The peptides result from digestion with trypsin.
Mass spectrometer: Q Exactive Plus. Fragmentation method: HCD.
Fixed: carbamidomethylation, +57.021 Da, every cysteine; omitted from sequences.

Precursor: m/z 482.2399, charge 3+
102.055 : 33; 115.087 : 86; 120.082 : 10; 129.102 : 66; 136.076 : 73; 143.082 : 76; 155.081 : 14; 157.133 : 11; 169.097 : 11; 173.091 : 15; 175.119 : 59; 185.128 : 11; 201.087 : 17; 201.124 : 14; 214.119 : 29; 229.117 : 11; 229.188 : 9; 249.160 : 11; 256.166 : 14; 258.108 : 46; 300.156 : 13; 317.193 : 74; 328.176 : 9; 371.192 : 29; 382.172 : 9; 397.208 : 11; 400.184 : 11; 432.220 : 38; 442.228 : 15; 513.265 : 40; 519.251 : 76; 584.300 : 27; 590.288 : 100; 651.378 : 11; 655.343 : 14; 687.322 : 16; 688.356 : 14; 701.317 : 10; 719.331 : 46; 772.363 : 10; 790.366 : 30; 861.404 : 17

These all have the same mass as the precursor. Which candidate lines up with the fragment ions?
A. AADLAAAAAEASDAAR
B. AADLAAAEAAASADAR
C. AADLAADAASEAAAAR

(A)
Looking at matched b and y ions, we get 15 for A, 11 for B and 7 for C.

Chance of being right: 99%
Marked peaks: 590.288 -> y6, 115.087 -> a2, 143.082 -> b2, 519.251 -> y5, 317.193 -> y3, 175.119 -> y1, 719.331 -> y7, 258.108 -> b3, 513.265 -> b6, 432.220 -> y4, 102.055 -> immonium E, 790.366 -> y8, 214.119 -> internal AAA, 371.192 -> b4, 584.300 -> b7, 201.087 -> internal AE, 861.404 -> y9, 173.091 -> internal AE-28, 442.228 -> b5, 655.343 -> b8, 256.166 -> internal LAA, 201.124 -> internal DL-28, 300.156 -> internal ADL, 185.128 -> internal LA, 157.133 -> internal LA-28, 229.117 -> internal DL, 772.363 -> y8-18, 701.317 -> y7-18